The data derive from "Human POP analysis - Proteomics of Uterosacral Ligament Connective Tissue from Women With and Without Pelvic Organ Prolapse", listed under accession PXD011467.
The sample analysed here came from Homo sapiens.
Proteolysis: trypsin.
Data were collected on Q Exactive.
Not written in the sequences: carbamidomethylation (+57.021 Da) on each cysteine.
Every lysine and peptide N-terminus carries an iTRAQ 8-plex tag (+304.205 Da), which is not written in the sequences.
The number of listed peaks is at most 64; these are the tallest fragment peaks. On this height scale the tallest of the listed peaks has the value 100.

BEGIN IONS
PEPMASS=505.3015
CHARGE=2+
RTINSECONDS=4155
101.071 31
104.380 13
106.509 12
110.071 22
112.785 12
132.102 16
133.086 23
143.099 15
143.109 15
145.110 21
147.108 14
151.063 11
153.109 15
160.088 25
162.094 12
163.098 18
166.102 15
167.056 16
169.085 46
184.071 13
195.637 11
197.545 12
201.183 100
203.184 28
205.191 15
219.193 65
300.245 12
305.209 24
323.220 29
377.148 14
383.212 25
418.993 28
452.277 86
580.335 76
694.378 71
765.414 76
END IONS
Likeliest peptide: FGANAIL
Conf.: good
Mods: only the fixed ones
Formula: C40[13C]7H76N11[15N]O12
Calculated monoisotopic mass: 1008.5911 Da
Error: -2.6 ppm
Matched intensity: 34%
Bonds covered: 5 of 6
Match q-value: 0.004
Peptide ends: one end was not made by the enzyme
Fragment ions: b1 at 452.277 | b3 at 580.335 | b5 at 765.414 | b4 at 694.378 | tag ion at 305.209 | y1 at 132.102